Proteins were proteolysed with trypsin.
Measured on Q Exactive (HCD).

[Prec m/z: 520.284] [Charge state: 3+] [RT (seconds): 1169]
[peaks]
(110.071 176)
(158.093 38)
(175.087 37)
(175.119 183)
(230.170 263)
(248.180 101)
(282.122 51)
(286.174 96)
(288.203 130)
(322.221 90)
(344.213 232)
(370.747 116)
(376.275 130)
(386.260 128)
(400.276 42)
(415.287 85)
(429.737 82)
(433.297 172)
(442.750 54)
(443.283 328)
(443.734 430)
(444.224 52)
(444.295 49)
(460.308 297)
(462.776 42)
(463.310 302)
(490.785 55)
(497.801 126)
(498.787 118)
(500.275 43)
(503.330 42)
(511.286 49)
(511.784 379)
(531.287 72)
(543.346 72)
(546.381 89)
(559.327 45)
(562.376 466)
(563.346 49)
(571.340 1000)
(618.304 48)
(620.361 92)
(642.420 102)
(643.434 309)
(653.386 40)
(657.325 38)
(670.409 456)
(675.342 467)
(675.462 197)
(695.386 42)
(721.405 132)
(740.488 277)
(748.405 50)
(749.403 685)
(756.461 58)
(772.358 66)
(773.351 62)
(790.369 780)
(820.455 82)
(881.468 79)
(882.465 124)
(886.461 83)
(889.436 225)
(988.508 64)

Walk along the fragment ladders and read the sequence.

The neutral mass calculated from the precursor m/z 520.284 and charge 3+ is 1557.830 Da.

Stepping through the y ions from the C-terminus, beginning from water plus a proton (19.018):
y1 175.119: +156.101 = R
y2 288.203: +113.084 = L/I
y4 531.287: +243.084 = a gap that may be D + Q, or E + N, or G + W (this step gives no order)
y6 675.342: +144.055 = a gap that may be G + S (this step gives no order)
y7 790.369: +115.027 = D
y8 889.436: +99.067 = V
y9 988.508: +99.072 = V
From the end of the y ladder to the whole peptide (MH+): 570.33 = unidentified residues

The b ladder begins at 1.007 (a proton) and is read from the N-terminus:
b1 344.213: +343.206 = N with the terminal +229.16
b2 443.283: +99.070 = V
b3 571.340: +128.057 = Q
b4 670.409: +99.069 = V

Together the steps give (+229.16)-NVQVVD(144.055 Da)(243.084 Da)LR, with each open stretch written as its mass. Any L could be I.

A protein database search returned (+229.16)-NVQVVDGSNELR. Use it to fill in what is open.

144.055 = GS (calculated 144.053)
243.084 = NE (calculated 243.086)
Peptide mass: 1557.831 Da (calculated).

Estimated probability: 0.99
Identified fragments: y1 at 175.119, y2 at 288.203, y4 at 531.287, y6 at 675.342, y7 at 790.369, y8 at 889.436, y9 at 988.508, b1 at 344.213, b2 at 443.283, b3 at 571.340, b4 at 670.409, y1-NH3 at 158.093, y6-H2O at 657.325, y7-H2O at 772.358, b4-NH3 at 653.386, a2 at 415.287, a3 at 543.346, intact tag at 230.170